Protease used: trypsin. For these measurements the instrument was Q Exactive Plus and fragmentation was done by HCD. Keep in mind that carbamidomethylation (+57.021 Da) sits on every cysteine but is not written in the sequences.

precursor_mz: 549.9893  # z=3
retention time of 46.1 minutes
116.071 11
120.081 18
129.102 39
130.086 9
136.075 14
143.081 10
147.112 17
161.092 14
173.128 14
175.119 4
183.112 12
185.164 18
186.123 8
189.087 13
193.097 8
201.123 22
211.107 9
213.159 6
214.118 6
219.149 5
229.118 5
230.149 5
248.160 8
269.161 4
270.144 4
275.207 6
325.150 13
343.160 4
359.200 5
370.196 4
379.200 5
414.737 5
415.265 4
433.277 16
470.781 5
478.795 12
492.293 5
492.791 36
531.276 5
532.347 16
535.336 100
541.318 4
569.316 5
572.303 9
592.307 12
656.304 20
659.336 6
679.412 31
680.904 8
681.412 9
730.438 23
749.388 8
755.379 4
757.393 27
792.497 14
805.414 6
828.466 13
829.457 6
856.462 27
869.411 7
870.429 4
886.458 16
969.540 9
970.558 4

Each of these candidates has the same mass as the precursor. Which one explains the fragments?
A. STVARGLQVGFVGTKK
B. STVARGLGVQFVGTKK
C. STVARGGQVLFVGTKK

Select C (STVARGGQVLFVGTKK). Matched fragment ions of the b and y series: 9 for A, 9 for B and 13 for C.

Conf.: 99%
Interpreted peaks:
120.081	imm F
129.102	y1-H2O
130.086	y1-NH3
147.112	y1
161.092	a2
189.087	b2
270.144	b3-H2O
275.207	y2
370.196	b8-H2O^2
379.200	b8^2
415.265	y4-H2O
433.277	y4
532.347	y5
679.412	y6
680.904	y13^2
681.412	y13^2+i
730.438	y14^2
757.393	b8
792.497	y7
828.466	a9
856.462	b9
969.540	b10